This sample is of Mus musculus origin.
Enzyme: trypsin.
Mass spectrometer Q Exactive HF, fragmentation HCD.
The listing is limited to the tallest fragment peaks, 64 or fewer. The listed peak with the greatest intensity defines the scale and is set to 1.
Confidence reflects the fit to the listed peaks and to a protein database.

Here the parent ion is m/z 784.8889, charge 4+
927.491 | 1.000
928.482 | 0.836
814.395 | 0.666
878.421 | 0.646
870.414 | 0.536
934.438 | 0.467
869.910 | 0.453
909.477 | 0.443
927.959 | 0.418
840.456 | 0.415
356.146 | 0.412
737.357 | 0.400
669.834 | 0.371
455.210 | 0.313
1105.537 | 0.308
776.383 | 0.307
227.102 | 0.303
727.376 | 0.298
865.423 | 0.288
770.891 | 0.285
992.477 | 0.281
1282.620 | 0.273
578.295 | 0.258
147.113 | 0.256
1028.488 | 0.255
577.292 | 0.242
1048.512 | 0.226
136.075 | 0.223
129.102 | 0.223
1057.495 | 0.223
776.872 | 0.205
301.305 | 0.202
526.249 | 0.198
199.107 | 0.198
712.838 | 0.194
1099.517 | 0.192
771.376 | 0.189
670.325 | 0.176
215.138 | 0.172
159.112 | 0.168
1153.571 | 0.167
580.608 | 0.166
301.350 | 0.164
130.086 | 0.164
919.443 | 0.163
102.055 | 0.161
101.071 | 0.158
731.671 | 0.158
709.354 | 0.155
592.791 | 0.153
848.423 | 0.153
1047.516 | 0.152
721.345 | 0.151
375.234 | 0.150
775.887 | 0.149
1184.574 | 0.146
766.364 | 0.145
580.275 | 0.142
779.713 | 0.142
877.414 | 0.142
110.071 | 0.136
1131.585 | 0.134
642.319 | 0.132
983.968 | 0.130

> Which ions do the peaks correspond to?
375.234 = y3 +SLR; 577.292 = y5 +SD; 877.414 = y7 +YH; 934.438 = y8 +G; 1047.516 = y9 +L; 1184.574 = y10 +H; 592.791 = y10^2+; 721.345 = y12^2+ +QE; 770.891 = y13^2+ +V; 814.395 = y14^2+ +S; 878.421 = y15^2+ +Q; 927.959 = y16^2+ +V; 992.477 = y17^2+ +E; 1105.537 = y19^2+ +PE; 737.357 = y19^3+; 766.364 = y20^3+ +S; 727.376 = b6; 840.456 = b7 +L; 927.491 = b8 +S; 1153.571 = b10 +PE; 1282.620 = b11 +E; 848.423 = b15^2+; 712.838 = y12-NH3^2+; 869.910 = y15-NH3^2+; 919.443 = y16-NH3^2+; 983.968 = y17-NH3^2+; 709.354 = b6-H2O; 909.477 = b8-H2O; 102.055 = a1; 215.138 = a2; 199.107 = int PE-CO; 227.102 = int PE; 356.146 = int PEE; 455.210 = int PEEV; 101.071 = Q immonium; 110.071 = H immonium; 136.075 = Y immonium; 870.414 = y15-NH3^2+ 13C

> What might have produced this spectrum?
ELQREALSPEEVQSVQEHLGYHSDSLR
Est. probability: 0.99

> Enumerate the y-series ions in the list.
y3, y5, y7, y8, y9, y10, y12, y13, y14, y15, y16, y17, y19 and y20.